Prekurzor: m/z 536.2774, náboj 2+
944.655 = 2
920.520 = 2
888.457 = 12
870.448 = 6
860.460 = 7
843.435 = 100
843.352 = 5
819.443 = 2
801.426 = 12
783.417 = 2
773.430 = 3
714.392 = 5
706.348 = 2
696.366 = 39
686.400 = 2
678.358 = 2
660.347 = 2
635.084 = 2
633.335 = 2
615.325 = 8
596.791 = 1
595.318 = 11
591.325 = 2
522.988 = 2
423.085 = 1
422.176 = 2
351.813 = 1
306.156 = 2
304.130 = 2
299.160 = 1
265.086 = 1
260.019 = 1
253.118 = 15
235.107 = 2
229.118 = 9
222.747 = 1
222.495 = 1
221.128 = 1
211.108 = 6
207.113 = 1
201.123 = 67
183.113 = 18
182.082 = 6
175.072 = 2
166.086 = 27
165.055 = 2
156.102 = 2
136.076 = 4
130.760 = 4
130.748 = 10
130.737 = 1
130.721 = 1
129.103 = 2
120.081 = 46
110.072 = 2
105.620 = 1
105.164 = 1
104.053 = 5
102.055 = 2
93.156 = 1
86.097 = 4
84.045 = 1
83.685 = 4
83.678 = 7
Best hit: EVFTRVSSF
Posterior probability: 0.99
Mass error: +0.5 ppm; Backbone bonds with an ion: 6 of 8; Precursor neutral mass: 1070.540 Da
Fragment assignments:
944.655 = 2 [?]
920.520 = 2 [?]
888.457 = 12 [b8-H2O]
870.448 = 6 [?]
860.460 = 7 [?]
843.435 = 100 [y7]
843.352 = 5 [?]
819.443 = 2 [b7]
801.426 = 12 [b7-H2O]
783.417 = 2 [?]
773.430 = 3 [?]
714.392 = 5 [b6-H2O]
706.348 = 2 [?]
696.366 = 39 [y6]
686.400 = 2 [?]
678.358 = 2 [y6-H2O]
660.347 = 2 [?]
635.084 = 2 [?]
633.335 = 2 [b5]
615.325 = 8 [b5-H2O]
596.791 = 1 [?]
595.318 = 11 [y5]
591.325 = 2 [?]
522.988 = 2 [?]
423.085 = 1 [?]
422.176 = 2 [?]
351.813 = 1 [?]
306.156 = 2 [?]
304.130 = 2 [?]
299.160 = 1 [?]
265.086 = 1 [?]
260.019 = 1 [?]
253.118 = 15 [y2]
235.107 = 2 [y2-H2O]
229.118 = 9 [b2]
222.747 = 1 [?]
222.495 = 1 [?]
221.128 = 1 [?]
211.108 = 6 [b2-H2O]
207.113 = 1 [?]
201.123 = 67 [a2]
183.113 = 18 [?]
182.082 = 6 [?]
175.072 = 2 [internal SS]
166.086 = 27 [y1]
165.055 = 2 [?]
156.102 = 2 [?]
136.076 = 4 [?]
130.760 = 4 [?]
130.748 = 10 [?]
130.737 = 1 [?]
130.721 = 1 [?]
129.103 = 2 [?]
120.081 = 46 [imm(F)]
110.072 = 2 [?]
105.620 = 1 [?]
105.164 = 1 [?]
104.053 = 5 [?]
102.055 = 2 [a1]
93.156 = 1 [?]
86.097 = 4 [?]
84.045 = 1 [imm(E-H2O)]
83.685 = 4 [?]
83.678 = 7 [?]

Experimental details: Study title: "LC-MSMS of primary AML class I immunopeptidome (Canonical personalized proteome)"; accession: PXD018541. Sample from Homo sapiens. Sample details: material: leukemic blasts; clinical group: acute myeloid leukemia; extract: MHC class I peptides. The experiment did not involve protease digestion of the sample. The mass spectrometer used for acquisition was Q Exactive HF.